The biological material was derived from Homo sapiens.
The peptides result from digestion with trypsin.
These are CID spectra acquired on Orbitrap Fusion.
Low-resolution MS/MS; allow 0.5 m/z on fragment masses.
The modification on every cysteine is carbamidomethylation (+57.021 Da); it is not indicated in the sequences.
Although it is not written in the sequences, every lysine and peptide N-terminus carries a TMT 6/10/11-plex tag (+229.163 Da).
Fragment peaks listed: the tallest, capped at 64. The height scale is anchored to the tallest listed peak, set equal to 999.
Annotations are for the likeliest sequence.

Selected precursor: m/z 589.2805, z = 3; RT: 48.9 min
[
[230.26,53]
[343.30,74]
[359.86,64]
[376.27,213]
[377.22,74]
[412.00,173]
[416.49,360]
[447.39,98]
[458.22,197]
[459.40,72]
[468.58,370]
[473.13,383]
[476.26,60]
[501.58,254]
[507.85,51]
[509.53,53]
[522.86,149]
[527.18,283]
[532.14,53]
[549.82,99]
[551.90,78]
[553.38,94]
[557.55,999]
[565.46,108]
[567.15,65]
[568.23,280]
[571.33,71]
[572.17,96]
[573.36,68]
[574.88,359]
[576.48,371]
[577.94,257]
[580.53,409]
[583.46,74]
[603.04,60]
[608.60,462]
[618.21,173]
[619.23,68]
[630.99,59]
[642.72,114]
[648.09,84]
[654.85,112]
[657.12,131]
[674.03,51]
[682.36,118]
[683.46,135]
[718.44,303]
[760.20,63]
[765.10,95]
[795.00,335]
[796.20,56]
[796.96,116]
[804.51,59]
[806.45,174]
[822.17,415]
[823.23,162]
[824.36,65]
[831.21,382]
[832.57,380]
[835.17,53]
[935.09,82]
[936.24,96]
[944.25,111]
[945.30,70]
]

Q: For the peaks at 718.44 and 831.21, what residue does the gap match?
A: The spacing of 112.77 matches leucine or isoleucine (L/I), whose residue mass is 113.08.

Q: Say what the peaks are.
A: 458.22 [y4], 618.21 [y5 +C], 765.10 [y6 +M[+15.9949]], 822.17 [y7 +G], 412.00 [y7^2+], 468.58 [y8^2+ +L], 553.38 [y10^2+ +GL], 718.44 [b5], 831.21 [b6 +L], 473.13 [b7^2+ +L], 501.58 [b8^2+ +G], 574.88 [b9^2+ +M[+15.9949]], 654.85 [b10^2+ +C], 583.46 [parent-18^3+], 459.40 [y4 M+1], 619.23 [y5 M+1], 823.23 [y7 M+1]

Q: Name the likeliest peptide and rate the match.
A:
#1 GMDQGLLGM[+15.9949]CPGER: 0.99

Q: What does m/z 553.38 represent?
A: The ion observed at m/z 553.38 is y10^2+. It represents the last 10 residues (GLLGMCPGER), charge 2+.

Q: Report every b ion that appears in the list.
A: b5, b6, b7, b8, b9 and b10.